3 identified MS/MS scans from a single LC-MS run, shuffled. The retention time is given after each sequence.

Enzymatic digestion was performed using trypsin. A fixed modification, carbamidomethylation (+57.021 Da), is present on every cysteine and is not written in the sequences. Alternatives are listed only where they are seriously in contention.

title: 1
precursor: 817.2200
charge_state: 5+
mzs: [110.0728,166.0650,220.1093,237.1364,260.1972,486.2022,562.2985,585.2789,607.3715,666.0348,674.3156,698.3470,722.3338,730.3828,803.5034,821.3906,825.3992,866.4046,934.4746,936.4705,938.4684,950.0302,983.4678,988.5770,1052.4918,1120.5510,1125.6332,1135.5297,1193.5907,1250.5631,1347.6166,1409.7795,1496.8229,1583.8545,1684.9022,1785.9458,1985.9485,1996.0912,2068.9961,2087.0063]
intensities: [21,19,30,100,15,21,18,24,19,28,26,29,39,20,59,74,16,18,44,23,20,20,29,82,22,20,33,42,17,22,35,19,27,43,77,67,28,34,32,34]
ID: VHPDLCVIWVDAHTDINTPLTTSSGNLHGQPVSFLLK
Estimated confidence: 0.99
Fragment assignments: y2 (260.1972), y5 (607.3715), y7 (803.5034), y9 (988.5770), y10 (1125.6332), y13 (1409.7795), y14 (1496.8229), y15 (1583.8545), y16 (1684.9022), y17 (1785.9458), y18++ (950.0302), y19 (1996.0912), y19+++ (666.0348), b2 (237.1364), b5 (562.2985), b6 (722.3338), b7 (821.3906), b8 (934.4746), b9 (1120.5510), b16++ (936.4705), b17 (1985.9485), b18 (2087.0063), b18-H2O (2068.9961), int. PDLC (486.2022), Imm-H (110.0728)
Elution time: 63.2 minutes

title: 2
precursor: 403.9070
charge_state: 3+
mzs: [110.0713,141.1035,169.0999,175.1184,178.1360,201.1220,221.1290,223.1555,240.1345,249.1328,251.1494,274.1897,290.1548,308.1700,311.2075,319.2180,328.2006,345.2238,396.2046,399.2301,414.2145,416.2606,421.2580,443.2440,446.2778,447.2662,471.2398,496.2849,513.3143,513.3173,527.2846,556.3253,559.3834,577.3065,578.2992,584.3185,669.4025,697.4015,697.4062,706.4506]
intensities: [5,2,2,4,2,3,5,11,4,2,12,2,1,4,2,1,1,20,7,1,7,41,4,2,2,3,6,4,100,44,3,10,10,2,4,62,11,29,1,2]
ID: HIYLGLPAAVR
Estimated confidence: 0.99
Fragment assignments: y1 (175.1184), y2 (274.1897), y3 (345.2238), y4 (416.2606), y5 (513.3143), b2 (251.1494), b3 (414.2145), b5 (584.3185), b6 (697.4015), y3-NH3 (328.2006), y4-NH3 (399.2301), y5-NH3 (496.2849), b3-H2O (396.2046), a2 (223.1555), a5 (556.3253), a6 (669.4025), int. PAA (240.1345), Imm-H (110.0713)
Elution time: 39.6 minutes

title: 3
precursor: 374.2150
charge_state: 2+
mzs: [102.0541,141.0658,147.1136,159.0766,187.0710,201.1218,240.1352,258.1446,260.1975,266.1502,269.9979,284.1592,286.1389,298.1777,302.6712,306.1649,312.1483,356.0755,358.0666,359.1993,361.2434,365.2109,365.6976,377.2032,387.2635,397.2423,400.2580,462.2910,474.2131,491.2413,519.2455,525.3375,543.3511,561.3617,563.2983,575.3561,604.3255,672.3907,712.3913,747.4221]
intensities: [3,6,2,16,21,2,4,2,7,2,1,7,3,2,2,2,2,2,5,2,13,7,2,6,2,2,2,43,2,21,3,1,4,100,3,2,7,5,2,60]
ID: GEVTTLK
Estimated confidence: 0.99
Fragment assignments: y1 (147.1136), y2 (260.1975), y3 (361.2434), y4 (462.2910), y5 (561.3617), b2 (187.0710), b3 (286.1389), y5-H2O (543.3511), y6-H2O (672.3907), a2 (159.0766), a3 (258.1446), precursor-H2O++ (365.2109), precursor-NH3++ (365.6976), precursor (747.4221), int. VT (201.1218), Imm-E (102.0541)
Elution time: 14.4 minutes